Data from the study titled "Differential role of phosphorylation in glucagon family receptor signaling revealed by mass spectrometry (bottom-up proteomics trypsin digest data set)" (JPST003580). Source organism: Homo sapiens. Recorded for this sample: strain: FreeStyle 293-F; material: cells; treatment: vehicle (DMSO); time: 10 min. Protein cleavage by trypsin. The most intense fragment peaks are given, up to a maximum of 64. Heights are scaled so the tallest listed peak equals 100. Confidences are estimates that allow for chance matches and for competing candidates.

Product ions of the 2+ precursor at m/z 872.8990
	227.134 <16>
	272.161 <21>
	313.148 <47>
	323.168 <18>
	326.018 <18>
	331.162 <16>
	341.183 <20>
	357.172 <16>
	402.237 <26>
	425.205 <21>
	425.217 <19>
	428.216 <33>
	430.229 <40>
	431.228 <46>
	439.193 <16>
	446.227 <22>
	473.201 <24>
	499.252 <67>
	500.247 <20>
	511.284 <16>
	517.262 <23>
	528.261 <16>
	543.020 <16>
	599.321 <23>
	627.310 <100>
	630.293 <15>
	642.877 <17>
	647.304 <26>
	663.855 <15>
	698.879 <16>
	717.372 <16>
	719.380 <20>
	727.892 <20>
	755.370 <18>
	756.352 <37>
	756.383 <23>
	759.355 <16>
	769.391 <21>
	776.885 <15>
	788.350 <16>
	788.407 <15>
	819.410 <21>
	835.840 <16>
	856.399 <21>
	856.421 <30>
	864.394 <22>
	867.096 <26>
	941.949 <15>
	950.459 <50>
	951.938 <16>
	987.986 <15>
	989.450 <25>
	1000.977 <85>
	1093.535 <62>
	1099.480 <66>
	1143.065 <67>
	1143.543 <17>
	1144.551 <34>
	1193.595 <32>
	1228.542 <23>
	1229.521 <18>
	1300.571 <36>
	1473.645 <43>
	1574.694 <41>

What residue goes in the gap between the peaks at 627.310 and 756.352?
Observed difference: 129.042. Matching residue: glutamate (E). Residue mass: 129.043.

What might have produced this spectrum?
(+57.02)-LTSSAEDEVETTYSR
Confidence: high

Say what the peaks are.
425.22 y3+; 627.31 y5+; 756.35 y6+; 428.22 y7++; 1099.48 y9+; 1228.54 y10+; 1473.65 y13+; 1574.69 y14+; 272.16 b2+; 446.23 b4+; 517.26 b5+; 989.45 b9+; 341.18 b3-H2O+; 499.25 b5-H2O+; 864.39 p-NH3++

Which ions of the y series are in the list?
y3, y5, y6, y7, y9, y10, y13 and y14.

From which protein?
Probable helicase with zinc finger domain (HELZ, P42694), residues 1561 to 1575.